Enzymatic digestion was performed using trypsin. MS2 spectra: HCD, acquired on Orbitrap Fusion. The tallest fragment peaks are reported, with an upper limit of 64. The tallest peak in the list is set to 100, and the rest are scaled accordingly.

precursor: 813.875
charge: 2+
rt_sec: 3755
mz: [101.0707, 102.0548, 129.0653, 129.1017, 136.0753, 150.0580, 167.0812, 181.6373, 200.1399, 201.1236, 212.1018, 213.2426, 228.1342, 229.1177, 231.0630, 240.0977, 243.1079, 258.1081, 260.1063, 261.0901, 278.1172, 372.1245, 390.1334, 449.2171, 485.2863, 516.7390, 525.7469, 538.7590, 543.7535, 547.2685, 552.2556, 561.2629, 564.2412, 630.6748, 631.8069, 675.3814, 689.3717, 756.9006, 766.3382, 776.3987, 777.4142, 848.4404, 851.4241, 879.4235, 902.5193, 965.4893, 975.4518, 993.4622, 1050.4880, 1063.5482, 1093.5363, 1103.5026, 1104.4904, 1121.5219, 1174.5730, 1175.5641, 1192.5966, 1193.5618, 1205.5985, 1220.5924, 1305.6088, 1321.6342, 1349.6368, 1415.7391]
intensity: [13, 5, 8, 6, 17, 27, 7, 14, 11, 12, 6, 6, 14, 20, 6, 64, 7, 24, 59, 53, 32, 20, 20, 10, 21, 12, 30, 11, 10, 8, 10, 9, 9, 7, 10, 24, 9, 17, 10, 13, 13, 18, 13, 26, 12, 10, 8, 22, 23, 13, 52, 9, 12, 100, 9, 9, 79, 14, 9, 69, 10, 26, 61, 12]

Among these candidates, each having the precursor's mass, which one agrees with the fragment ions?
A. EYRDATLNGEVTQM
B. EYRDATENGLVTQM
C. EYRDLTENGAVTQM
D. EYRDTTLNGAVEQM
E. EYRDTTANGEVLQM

D, peptide EYRDTTLNGAVEQM.

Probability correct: 99%
What each peak is: 101.0707 -> Imm-Q; 102.0548 -> a1; 129.0653 -> int. GA; 136.0753 -> Imm-Y; 150.0580 -> y1; 200.1399 -> int. LN-CO; 201.1236 -> int. VE-CO; 228.1342 -> int. LN; 229.1177 -> int. VE; 240.0977 -> int. EQ-H2O; 243.1079 -> int. NGA; 258.1081 -> int. EQ; 260.1063 -> y2-H2O; 261.0901 -> y2-NH3; 278.1172 -> y2; 390.1334 -> y3-NH3; 449.2171 -> b3; 516.7390 -> b9-H2O²⁺; 525.7469 -> b9²⁺; 552.2556 -> b10-H2O²⁺; 561.2629 -> b10²⁺; 564.2412 -> b4; 766.3382 -> b6; 851.4241 -> a7; 879.4235 -> b7; 975.4518 -> b8-H2O; 993.4622 -> b8; 1050.4880 -> b9; 1093.5363 -> a10; 1103.5026 -> b10-H2O; 1104.4904 -> b10-NH3; 1121.5219 -> b10; 1192.5966 -> a11; 1220.5924 -> b11; 1321.6342 -> a12; 1349.6368 -> b12